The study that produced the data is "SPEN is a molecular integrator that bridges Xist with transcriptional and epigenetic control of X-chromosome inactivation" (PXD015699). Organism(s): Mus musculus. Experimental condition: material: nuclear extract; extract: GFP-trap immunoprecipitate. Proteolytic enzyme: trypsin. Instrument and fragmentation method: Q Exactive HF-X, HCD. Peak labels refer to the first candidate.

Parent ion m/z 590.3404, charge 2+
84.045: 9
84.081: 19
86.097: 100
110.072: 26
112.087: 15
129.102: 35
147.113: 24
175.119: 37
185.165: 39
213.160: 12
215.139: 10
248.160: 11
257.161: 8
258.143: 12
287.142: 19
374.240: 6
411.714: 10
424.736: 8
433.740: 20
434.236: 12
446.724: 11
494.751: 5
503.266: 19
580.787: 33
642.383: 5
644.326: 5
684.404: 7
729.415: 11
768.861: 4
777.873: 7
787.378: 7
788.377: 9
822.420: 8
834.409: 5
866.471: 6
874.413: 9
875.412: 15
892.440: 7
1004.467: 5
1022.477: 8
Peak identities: {"y1": 147.113, "y2": 248.160, "y6": 642.383, "y7": 729.415, "y8": 866.471, "y8 2+": 433.740, "b2": 215.139, "y1-H2O": 129.102, "y8-H2O 2+": 424.736, "imm K-NH3": 84.081, "imm L/I": 86.097, "imm H": 110.072}
Best hit: ITVHSSPPLTK (0.99)
PTMs: none | Formula: C53H90N14O16 | Calculated monoisotopic mass: 1178.6659 Da | Mass error: +0.3 ppm | Share of listed intensity explained: 45% | Bonds covered: 6 of 10 | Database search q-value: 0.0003 | Organism: Mus musculus | Measured neutral mass: 1178.666 Da | Order not shown by the fragments: I1-T2, S6-L9